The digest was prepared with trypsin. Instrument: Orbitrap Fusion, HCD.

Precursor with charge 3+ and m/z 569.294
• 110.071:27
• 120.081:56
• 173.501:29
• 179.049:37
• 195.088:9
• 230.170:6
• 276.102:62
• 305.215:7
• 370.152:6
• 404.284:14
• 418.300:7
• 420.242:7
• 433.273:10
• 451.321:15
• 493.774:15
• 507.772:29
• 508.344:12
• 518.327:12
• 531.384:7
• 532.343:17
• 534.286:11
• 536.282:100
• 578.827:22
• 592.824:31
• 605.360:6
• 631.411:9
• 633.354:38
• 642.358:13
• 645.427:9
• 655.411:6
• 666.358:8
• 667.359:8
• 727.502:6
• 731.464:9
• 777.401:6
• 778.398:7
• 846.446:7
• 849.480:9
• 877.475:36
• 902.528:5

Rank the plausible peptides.
[TMTpro]-DNVPFHGLVFPC[Carbamidomethyl]
Posterior probability: 0.99
Other possibilities: none

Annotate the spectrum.
y1 (179.049), y2 (276.102), b1 (420.242), b2 (534.286), b3 (633.354), b5 (877.475), b6^2 (507.772), b7^2 (536.282), b8^2 (592.824), b9^2 (642.358), a3 (605.360), a5 (849.480), internal-HG (195.088), imm H (110.071), imm F (120.081), cleaved tag (305.215)

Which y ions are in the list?
y1 and y2.

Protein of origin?
Methionine--tRNA ligase, cytoplasmic (Mars1, Q68FL6), residues 557 to 568.

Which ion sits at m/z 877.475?
That peak, m/z 877.475, is b5: the first 5 residues (DNVPF), charge 1+.